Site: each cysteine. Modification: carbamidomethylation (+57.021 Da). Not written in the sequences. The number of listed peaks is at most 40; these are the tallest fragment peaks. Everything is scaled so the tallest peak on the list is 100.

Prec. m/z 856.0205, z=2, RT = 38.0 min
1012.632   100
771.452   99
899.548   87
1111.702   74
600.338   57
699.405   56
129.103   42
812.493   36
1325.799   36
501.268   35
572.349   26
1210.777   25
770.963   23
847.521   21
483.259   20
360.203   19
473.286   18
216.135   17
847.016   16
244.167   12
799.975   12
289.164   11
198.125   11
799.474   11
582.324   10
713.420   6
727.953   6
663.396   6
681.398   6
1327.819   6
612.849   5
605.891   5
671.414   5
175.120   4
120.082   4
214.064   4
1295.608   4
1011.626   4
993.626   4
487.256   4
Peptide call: LGSKDVVIKAQVLAGGR, almost certain, 99%
PTMs: none | Molecular formula: C75H135N23O22 | Calculated mass: 1710.0152 Da | Cleavages seen: 14 of 16 | Residues the ladder does not order: S3-K4
Assignments: 1012.632 (y10); 771.452 (y8); 899.548 (y9); 1111.702 (y11); 600.338 (b6); 699.405 (b7); 812.493 (b8); 1325.799 (y13); 501.268 (b5); 572.349 (y6); 1210.777 (y12); 770.963 (y15++); 847.521 (precursor-H2O++ iso1); 483.259 (b5-H2O); 360.203 (y4); 473.286 (y5); 216.135 (int. SK); 847.016 (precursor-H2O++); 799.975 (y16++ iso1); 289.164 (y3); 198.125 (int. SK-H2O); 799.474 (y16++); 582.324 (b6-H2O); 663.396 (y13++); 681.398 (b7-H2O); 605.891 (y12++); 671.414 (a7); 175.120 (y1); 1011.626 (b10)

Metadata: The sample is from Homo sapiens. Protease used: trypsin. Acquired with HCD fragmentation.